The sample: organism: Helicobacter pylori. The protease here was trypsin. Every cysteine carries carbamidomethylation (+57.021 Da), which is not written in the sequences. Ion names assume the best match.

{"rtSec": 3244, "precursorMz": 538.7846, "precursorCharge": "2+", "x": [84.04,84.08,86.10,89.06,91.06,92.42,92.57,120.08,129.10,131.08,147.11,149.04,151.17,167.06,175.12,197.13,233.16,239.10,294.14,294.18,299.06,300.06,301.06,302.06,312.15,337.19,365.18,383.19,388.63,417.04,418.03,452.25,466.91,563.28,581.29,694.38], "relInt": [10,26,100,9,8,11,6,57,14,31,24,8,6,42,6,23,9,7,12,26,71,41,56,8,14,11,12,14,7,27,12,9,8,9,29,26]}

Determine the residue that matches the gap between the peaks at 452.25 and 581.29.
A gap of 129.04 fits glutamate (E), residue mass 129.04.

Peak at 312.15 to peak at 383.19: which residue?
Gap of 71.04 observed, consistent with residue mass 71.04 for alanine (A).

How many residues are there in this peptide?
Its length is 10 residues.

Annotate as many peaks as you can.
L/I immonium (86.10); F immonium (120.08); y5+ (581.29); y2+ (294.18); y6+ (694.38); K-NH3 immonium (84.08); y1+ (147.11); a2+ (197.13); b4+ (383.19); y1-H2O+ (129.10); b3+ (312.15); b4-H2O+ (365.18); b3-H2O+ (294.14); a1+ (84.04); y4+ (452.25); y5-H2O+ (563.28)

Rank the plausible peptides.
(pyro)-QISALESAFK
Reliability: 99%
Runners-up: n/a